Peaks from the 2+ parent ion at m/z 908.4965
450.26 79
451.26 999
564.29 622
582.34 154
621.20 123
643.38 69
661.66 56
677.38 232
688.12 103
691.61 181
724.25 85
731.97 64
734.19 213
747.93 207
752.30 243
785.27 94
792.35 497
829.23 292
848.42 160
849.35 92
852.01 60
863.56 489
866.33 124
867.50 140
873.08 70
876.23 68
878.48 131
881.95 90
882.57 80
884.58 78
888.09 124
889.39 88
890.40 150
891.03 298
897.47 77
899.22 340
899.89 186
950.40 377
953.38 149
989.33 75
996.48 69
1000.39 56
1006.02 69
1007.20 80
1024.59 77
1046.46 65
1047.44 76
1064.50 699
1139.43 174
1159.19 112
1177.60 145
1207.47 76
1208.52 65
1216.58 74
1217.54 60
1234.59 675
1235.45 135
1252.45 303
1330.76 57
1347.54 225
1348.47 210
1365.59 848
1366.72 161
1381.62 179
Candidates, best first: {"SAYLM[Oxidation]GLNSADLLK[TMTpro]": "99%"}
Chemical formula: C74[13C]7H135N17[15N]2O25S | Calculated mass: 1814.9773 Da | Error: +0.6 ppm | Explained intensity: 70% | Cleavages seen: 11 of 13 | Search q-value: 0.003 | Observed mass: 1814.978 Da | Order not fixed by the main ion series: S1-Y3
Ions assigned: 451.26: y1; 1365.59: b13; 1064.50: y7; 1234.59: y9; 564.29: y2; 792.35: y4; 863.56: y5; 950.40: y6; 899.22: parent-18^2; 1252.45: b12; 752.30: b7; 677.38: y3; 1347.54: b13-18; 734.19: b7-18; 1348.47: b13-18 13C; 747.93: y11^2; 1381.62: y10; 1139.43: b11; 1366.72: b13 13C; 953.38: b9; 1177.60: y8; 866.33: b8; 621.20: b6-18; 724.25: a7; 1007.20: b10-17; 1047.44: y7-17; 1216.58: y9-18; 996.48: a10; 1046.46: y7-18

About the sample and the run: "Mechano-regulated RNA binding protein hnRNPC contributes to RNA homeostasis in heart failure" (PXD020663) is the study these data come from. This sample is of Homo sapiens origin. Enzyme used for proteolysis: trypsin. Tandem mass spectra were obtained on Orbitrap Fusion Lumos by means of CID fragmentation. Fragment masses are of low resolution, good to about 0.5 m/z.